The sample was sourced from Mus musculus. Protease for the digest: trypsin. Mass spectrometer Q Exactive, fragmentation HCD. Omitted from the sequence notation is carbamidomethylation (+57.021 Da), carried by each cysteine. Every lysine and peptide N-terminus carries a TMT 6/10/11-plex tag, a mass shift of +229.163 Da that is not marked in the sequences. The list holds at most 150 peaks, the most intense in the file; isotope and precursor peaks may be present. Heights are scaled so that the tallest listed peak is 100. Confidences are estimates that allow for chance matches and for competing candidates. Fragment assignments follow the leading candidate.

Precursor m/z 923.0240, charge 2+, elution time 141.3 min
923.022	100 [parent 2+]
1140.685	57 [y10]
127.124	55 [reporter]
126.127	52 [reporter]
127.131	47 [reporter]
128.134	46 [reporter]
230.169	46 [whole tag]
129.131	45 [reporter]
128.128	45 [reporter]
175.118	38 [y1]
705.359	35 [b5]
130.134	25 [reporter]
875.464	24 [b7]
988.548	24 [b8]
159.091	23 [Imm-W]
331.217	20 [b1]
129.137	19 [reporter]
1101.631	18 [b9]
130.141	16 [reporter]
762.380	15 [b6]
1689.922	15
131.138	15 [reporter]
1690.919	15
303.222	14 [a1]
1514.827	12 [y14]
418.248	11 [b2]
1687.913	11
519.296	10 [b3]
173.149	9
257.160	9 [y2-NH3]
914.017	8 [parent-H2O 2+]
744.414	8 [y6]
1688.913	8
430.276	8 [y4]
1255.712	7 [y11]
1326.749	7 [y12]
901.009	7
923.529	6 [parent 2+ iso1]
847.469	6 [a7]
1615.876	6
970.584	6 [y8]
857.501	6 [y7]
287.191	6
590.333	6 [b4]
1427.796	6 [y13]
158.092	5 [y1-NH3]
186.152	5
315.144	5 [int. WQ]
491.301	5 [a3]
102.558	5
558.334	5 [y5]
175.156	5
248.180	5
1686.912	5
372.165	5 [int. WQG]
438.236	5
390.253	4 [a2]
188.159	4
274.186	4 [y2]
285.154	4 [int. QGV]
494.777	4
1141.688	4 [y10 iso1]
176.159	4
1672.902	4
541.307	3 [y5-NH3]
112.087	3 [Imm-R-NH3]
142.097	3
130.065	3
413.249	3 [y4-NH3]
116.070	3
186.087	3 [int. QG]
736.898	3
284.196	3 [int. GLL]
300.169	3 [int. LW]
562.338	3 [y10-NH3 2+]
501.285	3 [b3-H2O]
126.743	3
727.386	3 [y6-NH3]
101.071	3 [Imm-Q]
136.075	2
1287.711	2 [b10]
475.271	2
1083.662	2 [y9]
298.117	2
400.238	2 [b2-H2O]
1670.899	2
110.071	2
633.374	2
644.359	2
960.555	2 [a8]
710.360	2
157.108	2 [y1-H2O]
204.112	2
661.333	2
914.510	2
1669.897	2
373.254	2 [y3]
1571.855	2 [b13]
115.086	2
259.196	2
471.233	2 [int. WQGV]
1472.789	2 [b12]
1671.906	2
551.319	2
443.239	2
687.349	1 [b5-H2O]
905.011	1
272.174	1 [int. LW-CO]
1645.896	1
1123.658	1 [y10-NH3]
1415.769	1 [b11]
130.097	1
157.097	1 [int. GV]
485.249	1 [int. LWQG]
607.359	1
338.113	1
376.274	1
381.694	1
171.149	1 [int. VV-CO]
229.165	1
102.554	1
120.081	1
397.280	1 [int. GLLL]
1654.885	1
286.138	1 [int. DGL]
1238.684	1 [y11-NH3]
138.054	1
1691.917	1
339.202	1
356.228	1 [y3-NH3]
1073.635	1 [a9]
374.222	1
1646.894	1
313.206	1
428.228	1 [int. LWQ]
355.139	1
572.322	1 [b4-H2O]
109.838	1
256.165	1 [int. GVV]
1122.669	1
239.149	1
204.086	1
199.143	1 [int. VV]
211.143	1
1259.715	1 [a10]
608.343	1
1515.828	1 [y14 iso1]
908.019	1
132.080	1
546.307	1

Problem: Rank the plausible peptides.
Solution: TSTADGLLLWQGVVR 0.99

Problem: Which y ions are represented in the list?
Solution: y1, y2, y3, y4, y5, y6, y7, y8, y9, y10, y11, y12, y13 and y14.